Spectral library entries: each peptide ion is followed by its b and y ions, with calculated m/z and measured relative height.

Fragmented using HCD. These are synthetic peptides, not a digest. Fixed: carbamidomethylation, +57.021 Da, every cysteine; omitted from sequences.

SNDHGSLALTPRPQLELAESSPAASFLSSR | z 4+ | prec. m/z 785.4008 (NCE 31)
(175.119;7) "y1" | (262.151;2) "y2" | (349.183;12) "y3" | (448.217;3) "b9++" | (454.168;5) "b4"
(462.267;13) "y4" | (468.251;68) "y9++" | (498.741;7) "b10++" | (511.190;3) "b5" | (511.767;6) "y10++"
(572.960;7) "b16+++" | (609.336;13) "y5" | (610.655;5) "b17+++" | (625.318;2) "b12++" | (655.323;3) "y13++"
(696.367;33) "y6" | (706.359;5) "b20+++" | (711.306;4) "b7" | (737.873;11) "b14++" | (767.405;41) "y7"
(776.386;6) "y15++" | (782.343;9) "b8" | (794.416;12) "b15++" | (838.442;24) "y8" | (858.937;65) "b16++"
(895.427;10) "b9" | (915.479;55) "b17++" | (935.495;100) "y9" | (950.997;39) "b18++" | (996.474;6) "b10"
(1015.519;25) "b19++" | (1022.527;11) "y10" | (1023.534;8) "y19++" | (1059.035;7) "b20++" | (1072.061;3) "y20++"
(1102.551;10) "b21++" | (1109.559;11) "y11" | (1238.601;5) "y12"

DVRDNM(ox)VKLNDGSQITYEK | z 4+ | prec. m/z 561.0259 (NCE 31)
(147.113;53) "y1" | (215.103;4) "b2" | (270.637;4) "y4++" | (276.155;26) "y2" | (300.640;2) "b5++"
(327.179;3) "y5++" | (374.158;8) "b6++" | (439.219;36) "y3" | (439.547;10) "b11+++" | (486.231;7) "b4"
(487.565;16) "b13+++" | (540.266;100) "y4" | (600.274;10) "b5" | (601.303;20) "b10++" | (653.350;66) "y5"
(658.817;21) "b11++" | (687.328;12) "b12++" | (709.356;4) "y18+++" | (730.844;10) "b13++" | (747.309;11) "b6"
(781.409;14) "y6" | (794.873;6) "b14++" | (846.377;25) "b7" | (868.441;4) "y7"

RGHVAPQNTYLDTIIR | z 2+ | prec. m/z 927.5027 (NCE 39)
(175.119;100) "y1" | (288.203;7) "y2" | (351.189;11) "b3" | (430.728;10) "b8++" | (450.257;12) "b4"
(481.252;13) "b9++" | (502.335;86) "y4" | (521.294;33) "b5" | (676.839;12) "b12++" | (961.496;9) "b9"
(1333.711;23) "y11" | (1352.671;30) "b12" | (1404.748;16) "y12"

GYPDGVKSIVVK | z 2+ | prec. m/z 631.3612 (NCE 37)
(147.113;68) "y1" | (221.092;10) "b2" | (246.181;46) "y2" | (337.234;3) "y6++" | (345.250;12) "y3"
(415.279;23) "y8++" | (458.334;7) "y4" | (472.792;20) "y9++" | (490.193;1) "b5" | (521.319;100) "y10++"
(545.366;24) "y5" | (589.262;4) "b6" | (602.850;3) "y11++" | (673.461;36) "y6" | (772.529;5) "y7"
(804.389;4) "b8" | (829.551;32) "y8" | (917.473;5) "b9" | (944.578;33) "y9" | (1016.541;5) "b10"
(1041.630;34) "y10" | (1115.609;2) "b11"

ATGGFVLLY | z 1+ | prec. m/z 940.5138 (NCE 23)
(182.081;1) "y1" | (287.135;1) "b4" | (295.165;4) "y2" | (408.249;3) "y3" | (434.203;10) "b5"
(507.318;7) "y4" | (533.272;49) "b6" | (646.356;88) "b7" | (654.386;1) "y5" | (711.408;1) "y6"
(759.440;100) "b8" | (768.429;3) "y7" | (869.477;1) "y8"

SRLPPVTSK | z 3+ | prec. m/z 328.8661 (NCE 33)
(147.113;26) "y1" | (227.642;4) "b4++" | (234.145;24) "y2" | (244.140;53) "b2" | (266.160;1) "y5++"
(276.169;2) "b5++" | (335.193;23) "y3" | (357.224;100) "b3" | (434.261;7) "y4" | (454.277;4) "b4"
(531.314;6) "y5"

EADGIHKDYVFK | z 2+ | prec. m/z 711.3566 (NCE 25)
(147.113;32) "y1" | (294.181;62) "y2" | (373.135;16) "b4" | (393.250;5) "y3" | (468.751;15) "y7++"
(486.219;6) "b5" | (553.803;100) "y9++" | (556.313;40) "y4" | (564.770;6) "b10++" | (611.317;24) "y10++"
(623.278;18) "b6" | (638.304;17) "b11++" | (646.835;32) "y11++" | (671.340;29) "y5" | (751.373;7) "b7"
(799.435;23) "y6" | (866.400;22) "b8" | (936.494;69) "y7" | (1029.464;7) "b9" | (1128.532;43) "b10"
(1221.626;5) "y10" | (1275.600;24) "b11"

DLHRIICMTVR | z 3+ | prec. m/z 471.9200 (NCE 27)
(175.119;5) "y1" | (188.121;1) "y3++" | (229.118;4) "b2" | (253.641;1) "y4++" | (261.643;6) "b4++"
(274.187;2) "y2" | (318.185;12) "b5++" | (333.657;3) "y5++" | (366.177;4) "b3" | (374.727;7) "b6++"
(375.235;13) "y3" | (390.199;2) "y6++" | (454.742;10) "b7++" | (506.276;17) "y4" | (520.262;1) "b8++"
(522.278;7) "b4" | (524.791;32) "y8++" | (570.786;1) "b9++" | (593.321;100) "y9++" | (635.362;8) "b5"
(649.863;1) "y10++" | (666.306;25) "y5" | (748.446;3) "b6" | (779.390;4) "y6" | (892.474;2) "y7"
(908.477;1) "b7" | (1039.518;1) "b8" | (1140.565;1) "b9"

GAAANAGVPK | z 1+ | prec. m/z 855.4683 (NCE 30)
(129.066;2) "b2" | (147.113;7) "y1" | (200.103;15) "b3" | (244.166;100) "y2" | (271.140;13) "b4"
(343.234;15) "y3" | (385.183;24) "b5" | (400.255;35) "y4" | (456.220;25) "b6" | (471.293;24) "y5"
(513.242;36) "b7" | (585.336;14) "y6" | (612.310;74) "b8" | (656.373;7) "y7" | (727.410;4) "y8"

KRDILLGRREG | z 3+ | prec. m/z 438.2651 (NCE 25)
(200.619;2) "b3++" | (257.161;3) "b4++" | (285.203;5) "b2" | (287.656;3) "y5++" | (313.703;8) "b5++"
(344.198;1) "y6++" | (361.183;3) "y3" | (370.245;14) "b6++" | (400.230;36) "b3" | (400.741;2) "y7++"
(457.283;100) "y8++" | (476.806;1) "b8++" | (513.314;3) "b4" | (514.796;31) "y9++" | (554.857;1) "b9++"
(574.306;1) "y5" | (592.847;1) "y10++" | (626.398;6) "b5"

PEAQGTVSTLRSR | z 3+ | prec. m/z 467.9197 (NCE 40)
(175.119;67) "y1" | (227.103;40) "b2" | (262.151;9) "y2" | (298.140;12) "b3" | (360.212;6) "y6++"
(409.746;5) "y7++" | (460.270;7) "y8++" | (488.780;33) "y9++" | (552.810;29) "y10++" | (570.804;12) "b11++"
(588.328;100) "y11++" | (652.849;62) "y12++" | (719.416;6) "y6"

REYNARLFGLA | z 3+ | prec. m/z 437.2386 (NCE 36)
(203.139;4) "y2" | (286.151;6) "b2" | (395.701;52) "b6++" | (449.214;4) "b3" | (452.243;10) "b7++"
(512.782;3) "y9++" | (525.778;18) "b8++" | (554.288;100) "b9++" | (563.257;14) "b4" | (610.830;6) "b10++"
(634.294;12) "b5" | (1107.569;9) "b9"

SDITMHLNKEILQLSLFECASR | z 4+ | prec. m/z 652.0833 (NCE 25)
(175.119;12) "y1" | (203.066;12) "b2" | (247.113;11) "y4++" | (262.151;12) "y2" | (311.634;5) "y5++"
(333.188;26) "y3" | (385.169;42) "y6++" | (441.711;13) "y7++" | (493.219;83) "y4" | (508.601;9) "b13+++"
(546.296;11) "b14+++" | (575.306;16) "b15+++" | (622.261;91) "y5" | (641.827;6) "b11++" | (698.369;12) "b12++"
(718.882;6) "y12++" | (762.398;44) "b13++" | (769.330;100) "y6" | (783.403;7) "y13++" | (801.756;7) "y20+++"
(818.940;26) "b14++" | (847.451;11) "y14++" | (862.456;41) "b15++" | (882.414;29) "y7" | (918.998;24) "b16++"
(969.446;25) "y8" | (992.532;8) "b17++"

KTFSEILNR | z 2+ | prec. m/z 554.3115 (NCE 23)
(175.119;11) "y1" | (230.150;33) "b2" | (289.162;9) "y2" | (377.218;7) "b3" | (402.246;10) "y3"
(439.740;4) "y7++" | (464.250;3) "b4" | (490.264;6) "y8++" | (515.330;18) "y4" | (593.293;9) "b5"
(644.373;11) "y5" | (706.377;6) "b6" | (731.405;29) "y6" | (819.461;4) "b7" | (878.473;64) "y7"
(979.521;100) "y8"